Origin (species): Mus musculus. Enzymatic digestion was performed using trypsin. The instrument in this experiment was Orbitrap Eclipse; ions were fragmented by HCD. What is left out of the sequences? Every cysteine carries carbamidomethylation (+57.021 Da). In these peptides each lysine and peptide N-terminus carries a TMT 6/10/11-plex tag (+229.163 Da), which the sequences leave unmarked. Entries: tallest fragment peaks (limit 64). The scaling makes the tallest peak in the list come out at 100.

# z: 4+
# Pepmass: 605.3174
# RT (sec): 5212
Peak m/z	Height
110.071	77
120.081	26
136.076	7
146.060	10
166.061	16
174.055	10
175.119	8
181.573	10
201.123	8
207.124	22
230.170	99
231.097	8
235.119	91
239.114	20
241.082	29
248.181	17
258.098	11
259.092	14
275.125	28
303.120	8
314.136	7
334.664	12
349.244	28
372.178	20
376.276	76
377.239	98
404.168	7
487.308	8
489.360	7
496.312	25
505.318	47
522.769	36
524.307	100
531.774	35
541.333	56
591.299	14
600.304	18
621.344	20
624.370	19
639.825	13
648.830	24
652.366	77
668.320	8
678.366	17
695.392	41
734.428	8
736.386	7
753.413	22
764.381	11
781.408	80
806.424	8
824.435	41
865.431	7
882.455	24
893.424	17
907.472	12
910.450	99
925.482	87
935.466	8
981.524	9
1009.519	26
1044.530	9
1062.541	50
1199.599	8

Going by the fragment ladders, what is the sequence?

Precursor record: m/z 605.3174 | charge 4+ | neutral mass 2417.240 Da.

We read the y series from the C-terminus, starting from water plus a proton (19.018):
y1 376.276: +357.258 = K(+229.16)
y2 505.318: +129.042 = E
y3 695.392: +190.074 = W(+3.99)
y4 824.435: +129.043 = E
y5 925.482: +101.047 = T
y6 1062.541: +137.059 = H
y7 1199.599: +137.058 = H
Between the last y ion and the whole peptide (MH+): 1218.65 = an unread stretch

Here is the b series, read from the N-terminus and starting from a proton (1.007):
b1 377.239: +376.232 = F with the terminal +229.16
b2 524.307: +147.068 = F
b3 652.366: +128.059 = Q
b4 781.408: +129.042 = E
b5 910.450: +129.042 = E
b6 1009.519: +99.069 = V

b 1009.519 plus y 1199.599 differs from the neutral mass plus two protons by 210.14 = possibly L/I + P

Together the steps give FFQEEV[210.14 Da]HHTEW[Trp->Kynurenin]EK, with each open stretch written as its mass.

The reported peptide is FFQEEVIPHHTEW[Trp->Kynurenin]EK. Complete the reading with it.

Gap 210.14 -> IP (210.137)
Calculated mass 2417.242 Da; observed 2417.240 Da.

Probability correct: 0.90
Annotated peaks: imm H = 110.071, imm F = 120.081, internal PH-CO = 207.124, whole tag = 230.170, internal TE = 231.097, internal PH = 235.119, internal HT = 239.114, internal EE-H2O = 241.082, internal EE = 259.092, internal HH = 275.125, a1 = 349.244, internal PHH = 372.178, y1 = 376.276, b1 = 377.239, y2-H2O = 487.308, a2 = 496.312, y2 = 505.318, y6-H2O²⁺ = 522.769, b2 = 524.307, y6²⁺ = 531.774, y7-H2O²⁺ = 591.299, y7²⁺ = 600.304, a3 = 624.370, y8-H2O²⁺ = 639.825, y8²⁺ = 648.830, b3 = 652.366, y3-NH3 = 678.366, y3 = 695.392, a4 = 753.413, b4-NH3 = 764.381, b4 = 781.408, y4-H2O = 806.424, y4 = 824.435, a5 = 882.455, b5-NH3 = 893.424, y5-H2O = 907.472, b5 = 910.450, y5 = 925.482, a6 = 981.524, b6 = 1009.519, y6-H2O = 1044.530, y6 = 1062.541, y7 = 1199.599